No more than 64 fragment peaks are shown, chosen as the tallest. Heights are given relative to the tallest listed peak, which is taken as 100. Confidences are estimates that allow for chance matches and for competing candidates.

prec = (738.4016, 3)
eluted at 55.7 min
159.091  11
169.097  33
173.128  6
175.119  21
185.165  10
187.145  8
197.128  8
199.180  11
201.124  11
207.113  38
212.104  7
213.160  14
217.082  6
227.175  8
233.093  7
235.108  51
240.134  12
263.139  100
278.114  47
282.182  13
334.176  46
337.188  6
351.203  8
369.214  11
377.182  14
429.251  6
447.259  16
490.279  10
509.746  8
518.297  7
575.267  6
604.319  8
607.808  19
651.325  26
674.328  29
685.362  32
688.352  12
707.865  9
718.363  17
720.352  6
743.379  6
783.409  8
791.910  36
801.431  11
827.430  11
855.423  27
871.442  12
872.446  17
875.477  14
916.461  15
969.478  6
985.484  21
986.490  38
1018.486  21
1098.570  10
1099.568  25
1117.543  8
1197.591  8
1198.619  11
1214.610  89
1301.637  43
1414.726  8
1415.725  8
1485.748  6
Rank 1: SFVLLAPAISPVYHNNPAFR 0.99
Elemental formula: C105H157N27O26
Mass error: +1.7 ppm
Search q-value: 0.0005
Measured neutral mass: 2212.183 Da
Order not shown by the fragments: S1-F2, P17-F19
Identified fragments: 169.097 internal AP; 173.128 internal IS-28; 175.119 y1; 185.165 internal VL-28; 197.128 internal PV; 199.180 internal LL-28; 201.124 internal IS; 207.113 a2; 212.104 internal NP; 213.160 internal VL; 227.175 internal LL; 235.108 b2; 240.134 internal APA; 263.139 internal VY; 282.182 internal LAP; 334.176 b3; 369.214 internal PAIS; 429.251 b4-18; 447.259 b4; 490.279 y4; 509.746 y8^2; 604.319 y5; 607.808 y10^2; 651.325 y11^2; 707.865 y12^2; 718.363 y6; 743.379 y13^2; 791.910 y14^2; 827.430 y15^2; 855.423 y7; 1018.486 y8; 1117.543 y9; 1197.591 y10-17; 1214.610 y10; 1301.637 y11; 1414.726 y12; 1415.725 y12 iso1; 1485.748 y13

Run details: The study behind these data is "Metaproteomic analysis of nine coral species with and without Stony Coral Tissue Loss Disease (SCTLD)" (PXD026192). Protease used: trypsin. The data come from Orbitrap Fusion Lumos.